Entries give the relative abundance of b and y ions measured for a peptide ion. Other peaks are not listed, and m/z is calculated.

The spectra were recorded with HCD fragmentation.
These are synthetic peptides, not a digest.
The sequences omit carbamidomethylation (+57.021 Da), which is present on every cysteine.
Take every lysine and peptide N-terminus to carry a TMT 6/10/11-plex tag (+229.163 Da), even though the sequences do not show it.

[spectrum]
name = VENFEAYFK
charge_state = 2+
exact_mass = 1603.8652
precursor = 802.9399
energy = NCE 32
质荷比;相对强度;归属
329.239;90;b1
376.276;88;y1
458.281;82;b2
523.344;85;y2
572.324;61;b3
686.407;69;y3
719.393;45;b4
757.445;93;y4
848.435;100;b5
886.487;53;y5
919.472;88;b6
1033.556;37;y6
1082.536;74;b7
1147.599;53;y7
1229.604;39;b8
1276.641;79;y8

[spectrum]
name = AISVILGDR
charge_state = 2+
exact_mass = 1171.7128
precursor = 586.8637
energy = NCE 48
质荷比;相对强度;归属
175.119;100;y1
290.146;5;y2
301.207;57;b1
347.167;10;y3
414.291;29;b2
460.251;8;y4
501.323;65;b3
600.392;35;b4
672.404;3;y6
713.476;10;b5
759.436;6;y7
872.520;3;y8

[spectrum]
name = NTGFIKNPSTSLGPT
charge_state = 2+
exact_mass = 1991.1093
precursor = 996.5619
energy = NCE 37
质荷比;相对强度;归属
120.066;2;y1
217.118;81;y2
274.140;25;y3
344.213;54;b1
387.224;4;y4
445.261;24;b2
502.282;25;b3
617.371;100;b7 2+
649.351;59;b4
662.336;5;y7
665.898;15;b8 2+
709.414;42;b9 2+
759.388;8;y8
759.938;49;b10 2+
762.435;38;b5
803.454;73;b11 2+
859.996;24;b12 2+
888.506;35;b13 2+
1119.693;14;b6
1230.689;7;y10
1233.736;27;b7
1343.773;3;y11
1518.868;4;b10

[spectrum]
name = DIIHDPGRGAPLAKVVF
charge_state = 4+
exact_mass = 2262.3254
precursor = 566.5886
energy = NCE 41
质荷比;相对强度;归属
166.086;22;y1
265.155;10;y2
345.197;42;b1
354.716;21;b4 2+
397.554;1;b9 3+
412.229;50;b5 2+
421.233;17;b10 3+
453.584;12;b11 3+
458.281;74;b2
491.279;6;b12 3+
514.958;5;b13 3+
567.317;2;b8 2+
571.365;100;b3
595.828;2;b9 2+
631.346;26;b10 2+
634.044;78;b14 3+
667.067;12;b15 3+
679.873;3;b11 2+
708.424;6;b4
720.948;37;y12 2+
736.415;11;b12 2+
771.933;3;b13 2+
778.462;3;y13 2+
792.518;5;y5
823.451;98;b5
1002.655;2;y7

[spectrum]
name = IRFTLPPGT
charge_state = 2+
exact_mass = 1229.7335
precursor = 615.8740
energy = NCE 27
质荷比;相对强度;归属
371.193;100;y4
430.781;12;b5 2+
479.308;75;b6 2+
527.834;25;b7 2+
556.345;38;b8 2+
860.556;88;b5

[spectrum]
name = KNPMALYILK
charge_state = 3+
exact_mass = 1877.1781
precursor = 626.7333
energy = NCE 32
质荷比;相对强度;归属
294.218;4;b1 2+
351.239;20;b2 2+
376.276;31;y1
399.766;8;b3 2+
465.286;47;b4 2+
489.360;57;y2
500.804;86;b5 2+
557.346;100;b6 2+
587.428;3;b1
589.364;1;y8 2+
602.444;44;y3
638.878;82;b7 2+
695.420;39;b8 2+
701.471;7;b2
751.962;11;b9 2+
765.507;44;y4
878.591;20;y5
929.564;2;b4
949.628;17;y6
1000.601;5;b5
1113.685;5;b6
1177.722;5;y8
1276.749;3;b7
1291.765;2;y9
1389.833;2;b8

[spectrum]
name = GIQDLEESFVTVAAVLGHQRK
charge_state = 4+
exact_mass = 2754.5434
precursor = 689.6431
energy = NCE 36
质荷比;相对强度;归属
376.276;26;y1
400.276;8;b2
427.762;9;y5 2+
484.304;6;y6 2+
528.334;7;b3
533.838;19;y7 2+
569.356;31;y8 2+
604.875;73;y9 2+
643.361;51;b4
654.409;35;y10 2+
704.933;100;y11 2+
754.467;57;y12 2+
756.445;32;b5
828.001;17;y13 2+
854.516;8;y5
871.517;8;y14 2+
885.488;29;b6
936.039;7;y15 2+
967.600;7;y6
1014.531;17;b7
1066.668;5;y7
1101.562;24;b8
1208.743;5;y9
1248.631;7;b9

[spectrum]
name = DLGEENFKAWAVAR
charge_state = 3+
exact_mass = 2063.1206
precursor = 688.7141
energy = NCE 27
质荷比;相对强度;归属
175.119;100;y1
246.156;14;y2
345.197;56;b1
416.262;11;y4
458.281;21;b2
515.822;9;y7 2+
589.356;15;y8 2+
602.341;15;y5
644.345;42;b4
646.377;67;y9 2+
673.378;26;y6
696.382;60;b8 2+
710.899;57;y10 2+
731.901;81;b9 2+
773.388;25;b5
803.931;25;y12 2+
824.940;33;b10 2+
860.473;94;y13 2+
887.431;10;b6
945.512;64;b13 2+

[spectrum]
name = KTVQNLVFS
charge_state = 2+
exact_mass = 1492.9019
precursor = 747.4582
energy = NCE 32
质荷比;相对强度;归属
253.118;6;y2
458.305;10;b4 2+
515.326;75;b5 2+
571.869;100;b6 2+
587.428;2;b1
621.403;53;b7 2+
694.937;7;b8 2+
787.544;1;b3
915.603;1;b4
1029.646;2;b5
1142.730;2;b6
1241.798;1;b7